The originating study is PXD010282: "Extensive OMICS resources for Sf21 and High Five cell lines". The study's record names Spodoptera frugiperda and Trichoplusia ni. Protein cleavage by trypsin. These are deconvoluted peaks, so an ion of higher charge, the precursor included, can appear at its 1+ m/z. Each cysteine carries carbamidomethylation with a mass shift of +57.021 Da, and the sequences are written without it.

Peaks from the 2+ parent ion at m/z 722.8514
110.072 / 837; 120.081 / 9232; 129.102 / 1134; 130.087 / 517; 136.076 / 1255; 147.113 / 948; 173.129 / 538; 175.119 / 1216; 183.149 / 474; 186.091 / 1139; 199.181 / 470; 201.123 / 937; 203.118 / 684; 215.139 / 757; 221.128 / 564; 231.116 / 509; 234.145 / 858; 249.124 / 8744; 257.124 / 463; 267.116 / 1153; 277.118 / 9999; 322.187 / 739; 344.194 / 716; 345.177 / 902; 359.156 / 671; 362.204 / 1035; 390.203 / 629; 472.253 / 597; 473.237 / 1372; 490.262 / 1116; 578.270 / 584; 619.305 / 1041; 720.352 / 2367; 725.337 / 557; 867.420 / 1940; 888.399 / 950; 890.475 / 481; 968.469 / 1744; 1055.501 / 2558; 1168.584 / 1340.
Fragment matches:
147.113 y1 +K
234.145 y2 +S
362.204 y3 +Q
490.262 y4 +Q
619.305 y5 +E
720.352 y6 +T
867.420 y7 +F
968.469 y8 +T
1055.501 y9 +S
1168.584 y10 +L
277.118 b2 +FE
390.203 b3 +L
129.102 y1-H2O
130.087 y1-NH3
344.194 y3-H2O
345.177 y3-NH3
472.253 y4-H2O
473.237 y4-NH3
249.124 a2
173.129 LS-CO internal
201.123 LS internal
257.124 QQ internal
359.156 TEQ internal
120.081 immonium F
Top candidate: FELSTFTEQQSK
Match probability: 99%
Could also be: none in contention
PTMs: none
Chemical formula: C64H97N15O23
Calculated monoisotopic mass: 1443.6882 Da
Precursor mass error: +0.1 ppm
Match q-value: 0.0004
Protein: SFRICE_022165 (SFRICE_022165, A0A2H1VPH9)
Residues: 182-193
Neutral mass: 1443.688 Da